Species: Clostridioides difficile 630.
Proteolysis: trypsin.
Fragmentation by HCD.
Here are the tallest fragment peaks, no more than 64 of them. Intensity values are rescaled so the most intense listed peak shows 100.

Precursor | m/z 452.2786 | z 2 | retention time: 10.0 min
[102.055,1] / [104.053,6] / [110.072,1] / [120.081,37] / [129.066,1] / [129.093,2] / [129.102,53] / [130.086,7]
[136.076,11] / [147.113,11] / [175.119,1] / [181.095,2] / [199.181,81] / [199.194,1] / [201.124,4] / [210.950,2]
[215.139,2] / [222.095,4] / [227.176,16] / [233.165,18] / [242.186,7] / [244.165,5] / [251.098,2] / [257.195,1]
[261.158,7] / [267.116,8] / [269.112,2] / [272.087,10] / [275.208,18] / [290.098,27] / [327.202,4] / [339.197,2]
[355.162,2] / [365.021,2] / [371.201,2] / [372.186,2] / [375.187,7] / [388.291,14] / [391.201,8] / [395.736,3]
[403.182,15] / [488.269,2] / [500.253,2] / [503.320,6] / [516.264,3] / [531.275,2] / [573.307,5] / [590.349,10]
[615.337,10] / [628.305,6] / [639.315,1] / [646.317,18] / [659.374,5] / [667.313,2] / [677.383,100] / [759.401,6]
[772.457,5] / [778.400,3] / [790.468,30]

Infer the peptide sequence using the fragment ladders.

The neutral mass of the precursor (m/z 452.2786, 2+) is 902.543 Da.

y ions: C-terminus first, starting mass water plus a proton (19.018):
y1 147.113: +128.095 = K
y2 275.208: +128.095 = K
y3 388.291: +113.083 = L/I
y4 503.320: +115.029 = D
y5 590.349: +87.029 = S
y6 677.383: +87.034 = S
y7 790.468: +113.085 = L/I
Intact peptide (MH+) less the final y ion: 113.08 = L/I

b ions: N-terminus first, starting mass one proton (1.007):
b2 227.176: +226.169 = a mass that would fit L/I + L/I
b ion 516.264: +289.088 = a gap (could be C + W, in either order)
Delta (MH+ - H2O - last b): 369.28 = an unassigned stretch

The match is LLSSDLKK (calculated mass 902.544 Da). These steps cannot tell L from I.

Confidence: high
Annotation: 129.102 y1-H2O | 130.086 y1-NH3 | 147.113 y1 | 199.181 a2 | 201.124 int(LS) | 227.176 b2 | 242.186 int(LK) | 257.195 y2-H2O | 272.087 int(SSD-H2O) | 275.208 y2 | 290.098 int(SSD) | 339.197 y6++ | 388.291 y3 | 395.736 y7++ | 403.182 int(LSSD) | 488.269 a5 | 503.320 y4 | 516.264 b5 | 590.349 y5 | 659.374 y6-H2O | 677.383 y6 | 772.457 y7-H2O | 790.468 y7